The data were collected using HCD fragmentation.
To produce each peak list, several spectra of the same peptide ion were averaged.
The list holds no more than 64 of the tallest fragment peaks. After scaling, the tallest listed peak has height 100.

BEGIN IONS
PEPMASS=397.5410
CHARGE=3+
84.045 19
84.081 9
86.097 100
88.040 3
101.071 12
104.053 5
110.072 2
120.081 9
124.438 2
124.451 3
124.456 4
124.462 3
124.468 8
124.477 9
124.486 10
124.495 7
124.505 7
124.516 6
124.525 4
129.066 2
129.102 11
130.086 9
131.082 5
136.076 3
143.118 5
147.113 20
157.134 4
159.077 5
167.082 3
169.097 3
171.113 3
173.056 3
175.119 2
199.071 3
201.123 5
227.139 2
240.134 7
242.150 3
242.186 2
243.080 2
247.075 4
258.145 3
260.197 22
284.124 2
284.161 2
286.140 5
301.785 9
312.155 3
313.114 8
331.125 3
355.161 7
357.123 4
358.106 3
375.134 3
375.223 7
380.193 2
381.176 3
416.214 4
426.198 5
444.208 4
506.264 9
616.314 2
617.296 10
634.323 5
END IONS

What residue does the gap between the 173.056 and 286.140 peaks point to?
The separation is 113.084, consistent with leucine or isoleucine (L/I) at residue mass 113.084.

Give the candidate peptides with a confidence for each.
- DGISALQMDIK, probability 99%

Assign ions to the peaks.
147.113 y1, 260.197 y2, 375.223 y3, 506.264 y4, 634.323 y5, 173.056 b2, 286.140 b3, 444.208 b5, 129.102 y1-H2O, 130.086 y1-NH3, 242.186 y2-H2O, 616.314 y5-H2O, 617.296 y5-NH3, 355.161 b4-H2O, 426.198 b5-H2O, 88.040 a1, 258.145 a3, 416.214 a5, 131.082 int. SA-CO, 143.118 int. GI-CO, 159.077 int. SA, 171.113 int. GI, 201.123 int. IS, 242.150 int. LQ, 247.075 int. MD, 375.134 int. QMD, 84.045 immonium Q-NH3, 84.081 immonium K-NH3, 86.097 immonium L/I, 101.071 immonium Q, 104.053 immonium M

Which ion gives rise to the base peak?
Assignment for m/z 86.097: immonium L/I, i.e. the immonium ion of leucine or isoleucine.

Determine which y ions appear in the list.
y1, y2, y3, y4 and y5.

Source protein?
Polyribonucleotide nucleotidyltransferase (pnp, P05055), residues 500 to 510.

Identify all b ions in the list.
b2, b3 and b5.